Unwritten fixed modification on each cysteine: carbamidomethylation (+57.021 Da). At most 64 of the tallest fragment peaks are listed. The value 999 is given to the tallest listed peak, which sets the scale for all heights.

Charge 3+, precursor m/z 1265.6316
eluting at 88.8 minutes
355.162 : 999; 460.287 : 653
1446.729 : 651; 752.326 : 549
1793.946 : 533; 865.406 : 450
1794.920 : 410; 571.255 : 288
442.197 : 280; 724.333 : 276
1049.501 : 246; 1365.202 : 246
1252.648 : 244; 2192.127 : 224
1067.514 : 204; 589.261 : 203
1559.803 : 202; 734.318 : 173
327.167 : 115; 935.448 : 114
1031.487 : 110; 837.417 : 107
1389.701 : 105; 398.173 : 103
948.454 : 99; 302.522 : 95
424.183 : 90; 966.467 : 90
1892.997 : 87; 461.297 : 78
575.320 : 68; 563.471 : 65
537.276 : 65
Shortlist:
#1 PAGESFYITTPIYYPSDVPHIGHGYTSVAVDTLAR [0.90]
PTMs: none
Formula: C175H256N42O53
Precursor mass error: +2.7 ppm
Explained intensity: 86%
Bonds covered: 16 of 34
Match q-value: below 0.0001
Observed mass: 3793.873 Da
Residues whose order the peaks leave open: P1-E4, P11-Y14, P15-D17, P19-H20, G24-V30, T32-R35
Fragment ions: y4 460.29; y5 +D 575.32; y12 1252.65; y13 +H 1389.70; y14 +G 1446.73; y15 +I 1559.80; y17 +PH 1793.95; y18 +V 1893.00; y21 +PSD 2192.13; b4 355.16; b5 +S 442.20; b6 +F 589.26; b7 +Y 752.33; b8 +I 865.41; b9 +T 966.47; b10 +T 1067.51; b5-H2O 424.18; b6-H2O 571.26; b7-H2O 734.32; b9-H2O 948.45; b10-H2O 1049.50; a4 327.17; a7 724.33; a8 837.42; int. SFY 398.17

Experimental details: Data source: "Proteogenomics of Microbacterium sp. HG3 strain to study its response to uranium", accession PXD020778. The material is from Microbacterium sp. Sample conditions: strain: HG3. Digestion protease: trypsin. Source instrument: Q Exactive HF.